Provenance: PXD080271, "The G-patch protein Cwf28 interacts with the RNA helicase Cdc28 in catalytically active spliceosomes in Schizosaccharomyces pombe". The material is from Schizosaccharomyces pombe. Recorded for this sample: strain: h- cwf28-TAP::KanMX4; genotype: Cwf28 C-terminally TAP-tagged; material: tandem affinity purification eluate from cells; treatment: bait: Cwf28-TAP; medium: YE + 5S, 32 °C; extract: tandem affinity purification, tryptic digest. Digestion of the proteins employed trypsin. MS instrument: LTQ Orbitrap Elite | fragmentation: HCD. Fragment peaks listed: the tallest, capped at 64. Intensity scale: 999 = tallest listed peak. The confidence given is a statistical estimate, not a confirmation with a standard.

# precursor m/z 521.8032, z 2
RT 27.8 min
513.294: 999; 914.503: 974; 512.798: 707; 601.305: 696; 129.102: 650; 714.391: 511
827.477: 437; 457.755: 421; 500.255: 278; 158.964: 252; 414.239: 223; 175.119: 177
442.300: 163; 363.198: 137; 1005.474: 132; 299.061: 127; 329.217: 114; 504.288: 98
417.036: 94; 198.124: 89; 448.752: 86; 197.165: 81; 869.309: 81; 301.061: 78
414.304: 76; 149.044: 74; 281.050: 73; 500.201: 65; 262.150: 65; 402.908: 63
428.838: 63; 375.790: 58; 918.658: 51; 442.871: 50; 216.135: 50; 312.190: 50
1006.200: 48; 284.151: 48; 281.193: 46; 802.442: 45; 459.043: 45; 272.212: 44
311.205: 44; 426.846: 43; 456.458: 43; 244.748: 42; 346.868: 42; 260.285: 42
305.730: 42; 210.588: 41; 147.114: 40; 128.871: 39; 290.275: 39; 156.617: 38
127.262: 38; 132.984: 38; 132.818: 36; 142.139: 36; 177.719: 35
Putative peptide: KSLLTHTSR (confident, 99%)
Monoisotopic mass: 1041.5931 Da; Mass error: -1.2 ppm; Explained intensity: 68%; Neutral mass: 1041.592 Da
Fragment annotation:
  175.119 y1+
  198.124 b2-H2O+
  216.135 b2+
  262.150 y2+
  311.205 b3-H2O+
  312.190 b3-NH3+
  329.217 b3+
  363.198 y3+
  414.239 y7++
  414.304 a4+
  442.300 b4+
  448.752 y8-H2O++
  457.755 y8++
  500.255 y4+
  512.798 precursor-H2O++
  513.294 precursor-NH3++
  601.305 y5+
  714.391 y6+
  827.477 y7+
  914.503 y8+